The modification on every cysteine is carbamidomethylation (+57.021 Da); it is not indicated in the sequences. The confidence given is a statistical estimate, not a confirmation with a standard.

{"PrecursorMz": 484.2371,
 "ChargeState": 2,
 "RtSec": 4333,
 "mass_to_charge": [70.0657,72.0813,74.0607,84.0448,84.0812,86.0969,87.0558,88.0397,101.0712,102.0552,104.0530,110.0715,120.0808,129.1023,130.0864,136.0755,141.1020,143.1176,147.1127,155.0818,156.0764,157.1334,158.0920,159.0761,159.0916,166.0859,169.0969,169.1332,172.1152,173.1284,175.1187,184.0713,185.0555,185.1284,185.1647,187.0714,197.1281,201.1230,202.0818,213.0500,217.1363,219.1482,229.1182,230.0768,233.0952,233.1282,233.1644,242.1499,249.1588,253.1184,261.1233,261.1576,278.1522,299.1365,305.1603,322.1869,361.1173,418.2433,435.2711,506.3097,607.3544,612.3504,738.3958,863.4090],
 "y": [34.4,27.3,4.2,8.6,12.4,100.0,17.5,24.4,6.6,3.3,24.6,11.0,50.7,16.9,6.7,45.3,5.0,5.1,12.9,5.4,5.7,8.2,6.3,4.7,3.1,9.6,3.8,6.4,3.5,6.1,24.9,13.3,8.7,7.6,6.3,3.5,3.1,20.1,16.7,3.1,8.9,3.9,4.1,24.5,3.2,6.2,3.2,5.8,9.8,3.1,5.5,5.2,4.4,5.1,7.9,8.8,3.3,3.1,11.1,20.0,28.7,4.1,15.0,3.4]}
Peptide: NDMTALFR
Confidence in the match: very strong
Also possible: nothing close
Modifications: none
Chemical formula: C41H66N12O13S
Calculated mass: 966.4593 Da
Precursor error: +0.4 ppm
Bond coverage: 6 of 7
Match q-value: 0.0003
Observed mass: 966.460 Da
Residues the ladder does not order: N1-D2
Ions assigned: immonium T 74.0607 | immonium L/I 86.0969 | a1 87.0558 | immonium D 88.0397 | immonium M 104.0530 | immonium F 120.0808 | int AL-CO 157.1334 | y1-NH3 158.0920 | y1 175.1187 | int AL 185.1284 | a2 202.0818 | b2-NH3 213.0500 | b2 230.0768 | int MT 233.0952 | int LF-CO 233.1644 | int LF 261.1576 | y2-NH3 305.1603 | y2 322.1869 | b3 361.1173 | y3-NH3 418.2433 | y3 435.2711 | y4 506.3097 | y5 607.3544 | y6 738.3958

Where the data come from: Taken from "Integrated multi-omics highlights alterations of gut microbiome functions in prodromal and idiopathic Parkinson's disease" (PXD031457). Conditions of this sample: organism: human gut metagenome; material: feces. Proteolysis was carried out with trypsin. For these measurements the instrument was Q Exactive HF.